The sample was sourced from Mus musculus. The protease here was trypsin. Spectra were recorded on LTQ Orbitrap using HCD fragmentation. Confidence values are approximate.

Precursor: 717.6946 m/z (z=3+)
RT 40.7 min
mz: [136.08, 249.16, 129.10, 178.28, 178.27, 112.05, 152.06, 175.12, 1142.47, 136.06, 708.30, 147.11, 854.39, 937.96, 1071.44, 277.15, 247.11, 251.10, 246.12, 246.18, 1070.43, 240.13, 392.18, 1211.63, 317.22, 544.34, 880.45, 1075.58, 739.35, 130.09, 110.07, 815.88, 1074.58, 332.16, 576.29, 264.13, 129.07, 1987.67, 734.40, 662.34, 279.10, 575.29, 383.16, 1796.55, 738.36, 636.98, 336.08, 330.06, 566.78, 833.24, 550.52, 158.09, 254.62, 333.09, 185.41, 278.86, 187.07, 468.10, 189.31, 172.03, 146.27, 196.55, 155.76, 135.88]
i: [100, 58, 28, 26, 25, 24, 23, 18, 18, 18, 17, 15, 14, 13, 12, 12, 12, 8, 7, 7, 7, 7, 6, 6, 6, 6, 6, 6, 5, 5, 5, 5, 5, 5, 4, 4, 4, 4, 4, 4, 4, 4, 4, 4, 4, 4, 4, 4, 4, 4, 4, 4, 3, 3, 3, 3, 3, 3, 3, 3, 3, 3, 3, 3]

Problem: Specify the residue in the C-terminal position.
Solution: Lysine (K).

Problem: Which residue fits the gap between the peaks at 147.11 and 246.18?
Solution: Taking the difference yields 99.07, in agreement with valine (V), residue mass 99.07.

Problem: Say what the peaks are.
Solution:
147.11  y1 +K
246.18  y2 +V
317.22  y3 +A
544.34  y5 +VQ
1074.58  y10
1211.63  y11 +H
734.40  y13(2+) +KQ
880.45  y15(2+) +YE
937.96  y16(2+) +D
277.15  b2 +YL
392.18  b3 +D
129.10  y1-18
130.09  y1-17
249.16  a2
251.10  DY-28 internal
279.10  DY internal
110.07  imm. H
136.08  imm. Y
1075.58  y10 iso1

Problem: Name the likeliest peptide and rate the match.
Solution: YLDYEKQHGTEKDVQAVK, confident, 99%

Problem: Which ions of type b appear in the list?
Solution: b2 and b3.

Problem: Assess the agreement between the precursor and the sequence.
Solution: The calculated m/z equals 717.6954; accordingly, the error equals -1.1 ppm.

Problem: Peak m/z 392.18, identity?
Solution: Assignment for m/z 392.18: b3, i.e. the first 3 residues (YLD), charge 1+.

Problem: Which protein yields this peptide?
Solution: Protein RRP5 homolog (Pdcd11, Q6NS46), residues 1829 to 1846.